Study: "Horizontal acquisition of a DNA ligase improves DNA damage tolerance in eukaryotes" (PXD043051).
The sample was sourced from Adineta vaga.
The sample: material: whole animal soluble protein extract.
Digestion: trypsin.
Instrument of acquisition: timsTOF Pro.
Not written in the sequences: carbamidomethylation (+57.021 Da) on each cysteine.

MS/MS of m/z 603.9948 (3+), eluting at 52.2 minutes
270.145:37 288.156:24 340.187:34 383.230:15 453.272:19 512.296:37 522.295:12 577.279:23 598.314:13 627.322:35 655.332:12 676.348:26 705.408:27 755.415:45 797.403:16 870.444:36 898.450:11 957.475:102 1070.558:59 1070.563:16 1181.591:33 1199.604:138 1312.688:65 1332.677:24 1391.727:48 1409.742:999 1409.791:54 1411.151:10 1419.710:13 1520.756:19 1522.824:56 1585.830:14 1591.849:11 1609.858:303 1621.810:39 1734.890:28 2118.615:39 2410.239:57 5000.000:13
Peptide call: SISIPIELSDKDSLHR
How sure: 0.99
Elemental formula: C78H132N22O27
Bond coverage: 11 of 15
Neutral mass: 1808.963 Da
Order not shown by the fragments: S1-I2, S13-R16
Matched peaks: 270.145 (b3-H2O); 288.156 (b3); 340.187 (PIE internal); 383.230 (b4-H2O); 453.272 (IPIE internal); 512.296 (y4); 627.322 (y5); 655.332 (PIELSD internal); 755.415 (y6); 870.444 (y7); 957.475 (y8); 1070.558 (y9); 1181.591 (y10-H2O); 1199.604 (y10); 1312.688 (y11); 1391.727 (y12-H2O); 1409.742 (y12); 1522.824 (y13); 1591.849 (y14-H2O); 1609.858 (y14)